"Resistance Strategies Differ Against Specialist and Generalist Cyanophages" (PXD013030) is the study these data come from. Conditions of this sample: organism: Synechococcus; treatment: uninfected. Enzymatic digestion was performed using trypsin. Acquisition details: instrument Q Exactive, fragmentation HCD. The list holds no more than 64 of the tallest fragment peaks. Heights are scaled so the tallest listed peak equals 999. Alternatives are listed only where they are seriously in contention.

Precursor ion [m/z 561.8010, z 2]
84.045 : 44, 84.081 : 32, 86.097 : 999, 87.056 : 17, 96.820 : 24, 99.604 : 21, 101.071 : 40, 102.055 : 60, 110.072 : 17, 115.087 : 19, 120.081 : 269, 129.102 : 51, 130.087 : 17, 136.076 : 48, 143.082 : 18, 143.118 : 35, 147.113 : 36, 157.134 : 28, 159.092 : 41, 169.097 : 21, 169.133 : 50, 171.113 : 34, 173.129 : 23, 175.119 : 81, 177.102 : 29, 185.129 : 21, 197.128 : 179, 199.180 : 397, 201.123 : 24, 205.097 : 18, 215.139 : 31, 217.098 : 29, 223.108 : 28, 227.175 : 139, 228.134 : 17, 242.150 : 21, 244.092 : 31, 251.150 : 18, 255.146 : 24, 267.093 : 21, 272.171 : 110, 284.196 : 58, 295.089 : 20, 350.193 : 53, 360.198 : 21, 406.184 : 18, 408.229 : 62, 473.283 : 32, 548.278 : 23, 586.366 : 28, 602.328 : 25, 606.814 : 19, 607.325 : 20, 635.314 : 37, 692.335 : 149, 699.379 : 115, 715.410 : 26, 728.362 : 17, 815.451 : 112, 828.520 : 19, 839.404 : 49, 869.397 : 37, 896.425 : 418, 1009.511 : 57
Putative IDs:
* ILGFGSFEPR: very high, 99%
PTMs: none; Chemical formula: C53H79N13O14; Calculated mass: 1121.5869 Da; Error: +0.4 ppm; Matched intensity: 66%; Cleavages seen: 8 of 9; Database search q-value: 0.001; Neutral mass: 1121.587 Da; Specificity: one end was not made by the enzyme; Residues the ladder does not order: F7-E8
Interpreted peaks:
84.045: immonium E-18
86.097: immonium L/I
102.055: immonium E
120.081: immonium F
143.118: internal LG-28
171.113: internal LG
175.119: y1
177.102: internal GF-28
199.180: a2
205.097: internal GF
227.175: b2
255.146: y2-17
272.171: y2
284.196: b3
548.278: y4
635.314: y5
692.335: y6
839.404: y7
896.425: y8
1009.511: y9